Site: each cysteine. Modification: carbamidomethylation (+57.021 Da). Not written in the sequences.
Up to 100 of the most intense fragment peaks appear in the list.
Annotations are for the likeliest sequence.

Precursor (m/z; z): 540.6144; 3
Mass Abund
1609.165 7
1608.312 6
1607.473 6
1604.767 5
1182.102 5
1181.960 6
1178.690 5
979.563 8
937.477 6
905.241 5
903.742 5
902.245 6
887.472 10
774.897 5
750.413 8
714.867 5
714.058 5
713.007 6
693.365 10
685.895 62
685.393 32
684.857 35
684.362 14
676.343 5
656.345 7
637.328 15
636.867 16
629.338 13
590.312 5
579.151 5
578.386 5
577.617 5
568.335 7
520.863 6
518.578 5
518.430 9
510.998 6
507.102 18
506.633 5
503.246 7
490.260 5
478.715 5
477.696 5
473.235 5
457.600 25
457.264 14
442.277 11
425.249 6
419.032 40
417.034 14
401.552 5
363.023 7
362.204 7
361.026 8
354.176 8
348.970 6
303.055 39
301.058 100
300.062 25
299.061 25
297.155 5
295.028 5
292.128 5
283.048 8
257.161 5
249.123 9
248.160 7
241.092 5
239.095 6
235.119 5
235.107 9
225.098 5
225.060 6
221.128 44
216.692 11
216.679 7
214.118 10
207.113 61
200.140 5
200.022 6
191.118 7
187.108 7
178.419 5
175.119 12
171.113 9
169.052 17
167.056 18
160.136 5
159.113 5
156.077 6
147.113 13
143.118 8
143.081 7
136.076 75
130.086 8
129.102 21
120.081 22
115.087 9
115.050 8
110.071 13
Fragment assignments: y1 147.113, y2 248.160, y3 362.204, y4 490.260, y5 637.328, y6 750.413, y7 887.472, y9(2+) 629.338, y10(2+) 693.365, y11(2+) 774.897, b2 235.107, y1-H2O 129.102, y1-NH3 130.086, y4-NH3 473.235, y10-H2O(2+) 684.362, y10-NH3(2+) 684.857, a2 207.113, immonium H 110.071, immonium F 120.081, immonium Y 136.076
Best match: AYQK(gg)QHLFQNTK [0.99]
Mods: a diglycine remnant of ubiquitin on K4 | Cleavages seen: 10 of 11 | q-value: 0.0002 | Source protein: 40s ribosomal protein s11 (A0A0F7SWC9) | Location: 109-120 | Species: Phaffia rhodozyma

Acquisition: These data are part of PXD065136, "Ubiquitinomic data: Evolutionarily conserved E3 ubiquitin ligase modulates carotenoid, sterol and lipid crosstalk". Species of origin: Phaffia rhodozyma. Sample details: strain: CBS 6938; genotype: wild type; material: cells; time: 12 h culture; extract: K-ε-GG ubiquitin remnant peptide enrichment. Digestion: trypsin. Setup: Q Exactive HF-X, HCD.